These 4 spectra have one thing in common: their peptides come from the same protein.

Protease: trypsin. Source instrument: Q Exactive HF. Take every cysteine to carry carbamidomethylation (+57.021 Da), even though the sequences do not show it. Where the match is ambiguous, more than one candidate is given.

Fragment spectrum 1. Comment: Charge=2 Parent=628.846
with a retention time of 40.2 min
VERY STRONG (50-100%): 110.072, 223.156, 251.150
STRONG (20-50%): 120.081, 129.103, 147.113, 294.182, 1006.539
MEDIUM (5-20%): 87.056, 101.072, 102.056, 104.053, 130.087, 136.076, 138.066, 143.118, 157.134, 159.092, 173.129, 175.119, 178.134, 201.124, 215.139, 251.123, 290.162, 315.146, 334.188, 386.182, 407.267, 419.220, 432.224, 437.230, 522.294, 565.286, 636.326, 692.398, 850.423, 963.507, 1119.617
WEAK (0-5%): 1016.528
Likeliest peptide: HLWQAVDLFK
Assignment confidence: very strong
Explained peaks: 147.113 [y1], 294.182 [y2], 407.267 [y3], 522.294 [y4], 692.398 [y6], 1006.539 [y8], 1119.617 [y9], 251.150 [b2], 437.230 [b3], 565.286 [b4], 636.326 [b5], 850.423 [b7], 963.507 [b8], 129.103 [y1-H2O], 130.087 [y1-NH3], 419.220 [b3-H2O], 223.156 [a2], 315.146 [internal-WQ], 386.182 [internal-WQA], 101.072 [imm Q], 110.072 [imm H], 120.081 [imm F], 159.092 [imm W]

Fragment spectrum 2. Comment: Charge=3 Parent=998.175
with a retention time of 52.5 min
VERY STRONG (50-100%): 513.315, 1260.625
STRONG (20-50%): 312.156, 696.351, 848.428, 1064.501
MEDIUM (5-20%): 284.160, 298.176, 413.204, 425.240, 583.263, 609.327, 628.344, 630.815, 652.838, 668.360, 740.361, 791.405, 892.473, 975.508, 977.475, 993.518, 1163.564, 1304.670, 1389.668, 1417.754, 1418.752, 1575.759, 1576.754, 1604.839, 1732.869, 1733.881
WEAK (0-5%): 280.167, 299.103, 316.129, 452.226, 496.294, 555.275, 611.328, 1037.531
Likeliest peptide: LSNHMLPVTPVDLWEPVSEGYDPQLR
Assignment confidence: very strong
Explained peaks: 513.315 [y4], 628.344 [y5], 791.405 [y6], 848.428 [y7], 977.475 [y8], 1064.501 [y9], 1163.564 [y10], 1260.625 [y11], 630.815 [y11 2+], 1389.668 [y12], 1575.759 [y13], 452.226 [b4], 583.263 [b5], 696.351 [b6], 892.473 [b8], 993.518 [b9], 1304.670 [b12], 652.838 [b12 2+], 1417.754 [b13], 1732.869 [b15], 975.508 [b9-H2O], 555.275 [a5], 668.360 [a6], 280.167 [internal-PVT-H2O], 284.160 [internal-PVS], 298.176 [internal-PVT], 312.156 [internal-PVD], 316.129 [internal-WE], 413.204 [internal-TPVD], 425.240 [internal-PVDL], 609.327 [internal-PVTPVD], 740.361 [internal-PVDLWE], 1418.752 [b13 isotope], 1576.754 [y13 isotope], 1733.881 [b15 isotope]

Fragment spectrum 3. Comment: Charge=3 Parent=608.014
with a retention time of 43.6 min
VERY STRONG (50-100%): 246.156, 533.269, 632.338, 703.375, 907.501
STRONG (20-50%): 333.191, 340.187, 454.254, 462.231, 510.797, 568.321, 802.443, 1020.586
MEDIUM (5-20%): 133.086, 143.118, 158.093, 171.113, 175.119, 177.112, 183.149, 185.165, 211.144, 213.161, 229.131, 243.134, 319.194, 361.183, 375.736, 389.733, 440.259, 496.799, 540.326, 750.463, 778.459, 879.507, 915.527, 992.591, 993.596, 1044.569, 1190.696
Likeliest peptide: GRPSGLPLELVAVATDAR
Assignment confidence: very strong
Explained peaks: 175.119 [y1], 246.156 [y2], 361.183 [y3], 462.231 [y4], 533.269 [y5], 632.338 [y6], 703.375 [y7], 802.443 [y8], 915.527 [y9], 1044.569 [y10], 568.321 [b6], 333.191 [b7 2+], 778.459 [b8], 389.733 [b8 2+], 907.501 [b9], 454.254 [b9 2+], 1020.586 [b10], 510.797 [b10 2+], 1190.696 [b12], 158.093 [y1-NH3], 229.131 [y2-NH3], 540.326 [a6], 750.463 [a8], 879.507 [a9], 992.591 [a10], 143.118 [internal-GL-CO], 171.113 [internal-GL], 183.149 [internal-LP-CO], 185.165 [internal-LV-CO], 211.144 [internal-LP], 213.161 [internal-LV], 243.134 [internal-LE], 340.187 [internal-PLE], 993.596 [a10 isotope]

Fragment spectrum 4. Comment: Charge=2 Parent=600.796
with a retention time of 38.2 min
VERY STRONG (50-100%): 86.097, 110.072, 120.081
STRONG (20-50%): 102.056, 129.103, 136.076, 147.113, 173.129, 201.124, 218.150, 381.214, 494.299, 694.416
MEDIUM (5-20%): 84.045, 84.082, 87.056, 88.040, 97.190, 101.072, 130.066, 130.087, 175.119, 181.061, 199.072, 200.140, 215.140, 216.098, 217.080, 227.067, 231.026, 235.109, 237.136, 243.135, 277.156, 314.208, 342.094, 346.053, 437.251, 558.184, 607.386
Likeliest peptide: EDDFSILYAK
Assignment confidence: very strong
Explained peaks: 147.113 [y1], 218.150 [y2], 381.214 [y3], 494.299 [y4], 607.386 [y5], 694.416 [y6], 129.103 [y1-H2O], 130.087 [y1-NH3], 200.140 [y2-H2O], 201.124 [y2-NH3], 227.067 [b2-H2O], 342.094 [b3-H2O], 102.056 [a1], 217.080 [a2], 235.109 [internal-FS], 277.156 [internal-LY], 314.208 [internal-SIL], 84.045 [imm E-H2O], 84.082 [imm K-NH3], 86.097 [imm L/I], 88.040 [imm D], 120.081 [imm F], 136.076 [imm Y]

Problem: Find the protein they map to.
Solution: Juvenile hormone binding protein (Q94607, Locusta migratoria).

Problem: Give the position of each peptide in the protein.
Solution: EDDFSILYAK (90-99), HLWQAVDLFK (100-109), LSNHMLPVTPVDLWEPVSEGYDPQLR (268-293), GRPSGLPLELVAVATDAR (600-617).

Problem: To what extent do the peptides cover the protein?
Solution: 10% (64 of 668 residues).